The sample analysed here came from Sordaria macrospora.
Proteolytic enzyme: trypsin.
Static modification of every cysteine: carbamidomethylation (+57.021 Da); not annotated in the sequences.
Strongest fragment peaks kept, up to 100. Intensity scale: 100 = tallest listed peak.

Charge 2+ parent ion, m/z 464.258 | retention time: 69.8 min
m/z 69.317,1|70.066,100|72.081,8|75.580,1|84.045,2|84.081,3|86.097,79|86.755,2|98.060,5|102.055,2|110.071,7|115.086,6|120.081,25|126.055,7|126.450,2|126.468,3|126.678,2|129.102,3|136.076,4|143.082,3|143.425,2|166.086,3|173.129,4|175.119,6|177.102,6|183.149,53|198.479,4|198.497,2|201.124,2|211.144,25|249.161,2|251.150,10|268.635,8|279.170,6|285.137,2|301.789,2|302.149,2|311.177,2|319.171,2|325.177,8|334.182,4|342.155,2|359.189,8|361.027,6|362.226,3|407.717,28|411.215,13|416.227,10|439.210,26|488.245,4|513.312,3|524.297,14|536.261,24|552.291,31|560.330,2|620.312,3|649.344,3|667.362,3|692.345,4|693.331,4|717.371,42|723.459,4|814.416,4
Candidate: LPPGFHLF, 0.98
Mods: none | Calculated mass: 926.5014 Da | Share of listed intensity explained: 76% | Cleavages seen: 6 of 7 | Source protein: Protein PBN1 (SMACR_08100, A0A8S8ZMP2) | Location: 114-121 | Peptide ends: one end was not made by the enzyme
Interpreted peaks: P immonium 70.066, L/I immonium 86.097, H immonium 110.071, F immonium 120.081, y1 166.086, a2 183.149, b2 211.144, internal HL 251.150, y2 279.170, internal PGF 302.149, b6^2+ 325.177, internal GFH 342.155, y6^2+ 359.189, y7^2+ 407.717, y3 416.227, internal PGFH 439.210, internal PPGFH 536.261, internal PGFHL 552.291, y5 620.312, b6 649.344, y6 717.371, y7 814.416